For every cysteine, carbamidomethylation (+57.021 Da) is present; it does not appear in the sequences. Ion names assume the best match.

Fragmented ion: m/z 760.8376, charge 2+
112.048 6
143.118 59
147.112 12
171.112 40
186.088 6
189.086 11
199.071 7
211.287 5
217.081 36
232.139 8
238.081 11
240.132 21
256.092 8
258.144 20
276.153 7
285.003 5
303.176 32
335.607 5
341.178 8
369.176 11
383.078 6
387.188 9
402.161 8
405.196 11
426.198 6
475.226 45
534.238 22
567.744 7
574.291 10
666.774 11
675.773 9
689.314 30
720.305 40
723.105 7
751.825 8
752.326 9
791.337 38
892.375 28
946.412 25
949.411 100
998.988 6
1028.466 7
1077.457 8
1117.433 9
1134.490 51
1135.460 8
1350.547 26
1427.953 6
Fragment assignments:
ion	m/z
y1	147.112
y2	276.153
y3	405.196
y4	534.238
y6	720.305
y7	791.337
y8	892.375
y9	949.411
y10	1077.457
y11	1134.490
y11++	567.744
y13	1350.547
y13++	675.773
b2	171.112
b3	258.144
b4	387.188
y13-H2O++	666.774
b3-H2O	240.132
b4-H2O	369.176
b5-H2O	426.198
a2	143.118
prec-H2O++	751.825
prec-NH3++	752.326
internal GQ	186.088
internal SE-CO	189.086
internal SE-H2O	199.071
internal SE	217.081
internal SEGQ	402.161
Putative IDs:
* GISEGQGTAGEEEEK (0.99)
Mods: none
Formula: C60H97N17O29
Monoisotopic mass: 1519.6638 Da
Bonds covered: 12 of 14
Taxon: Homo sapiens
Residues whose order the peaks leave open: G1-I2, G10-E11

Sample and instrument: Sample from Homo sapiens. Recorded for this sample: material: colorectal tissue, microdissected cells (FFPE); clinical group: normal mucosa. Fragmentation used: HCD.